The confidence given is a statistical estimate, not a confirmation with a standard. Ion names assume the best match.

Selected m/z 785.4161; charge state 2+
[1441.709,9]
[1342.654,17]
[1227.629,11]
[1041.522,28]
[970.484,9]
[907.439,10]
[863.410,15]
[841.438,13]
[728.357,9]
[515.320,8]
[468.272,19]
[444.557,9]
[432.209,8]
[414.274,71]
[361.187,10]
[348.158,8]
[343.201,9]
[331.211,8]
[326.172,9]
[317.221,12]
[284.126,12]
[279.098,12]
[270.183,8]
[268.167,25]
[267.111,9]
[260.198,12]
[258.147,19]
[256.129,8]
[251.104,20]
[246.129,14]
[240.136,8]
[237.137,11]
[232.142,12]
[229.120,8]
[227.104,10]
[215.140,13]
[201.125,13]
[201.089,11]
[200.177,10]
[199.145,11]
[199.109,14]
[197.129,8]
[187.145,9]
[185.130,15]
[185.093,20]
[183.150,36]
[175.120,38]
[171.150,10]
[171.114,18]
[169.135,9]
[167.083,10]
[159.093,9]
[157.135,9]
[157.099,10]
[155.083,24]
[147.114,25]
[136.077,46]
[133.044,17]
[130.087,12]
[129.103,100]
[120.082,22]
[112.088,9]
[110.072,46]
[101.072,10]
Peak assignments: 175.12 y1 +R, 232.14 y2 +G, 331.21 y3 +V, 468.27 y4 +H, 728.36 y6 +ME, 841.44 y7 +L, 970.48 y8 +E, 1041.52 y9 +A, 1227.63 y11 +SV, 1342.65 y12 +D, 1441.71 y13 +V, 343.20 b3 +KVD, 326.17 b3-NH3, 200.18 a2, 240.14 int(SVA-H2O), 258.15 int(SVA), 110.07 imm(H), 112.09 imm(R-NH3)
Putative peptide: KVDSVAELMEHVGR
Match probability: 99%
Lower-ranked matches: nothing close
PTMs: none
Molecular formula: C66H112N20O22S
Monoisotopic mass: 1568.7981 Da
Mass error: +12.5 ppm
Intensity explained: 26%
Bond coverage: 11 of 13
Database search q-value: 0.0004
Measured neutral mass: 1568.818 Da
Order taken from the database: S4-V5, M9-E10

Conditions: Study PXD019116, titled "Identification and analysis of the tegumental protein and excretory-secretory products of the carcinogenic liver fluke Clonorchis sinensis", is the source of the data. The study's record names Rattus norvegicus and Clonorchis sinensis. Sample conditions: time: adult stage. Proteins were digested with trypsin. MS used: LTQ Orbitrap Elite.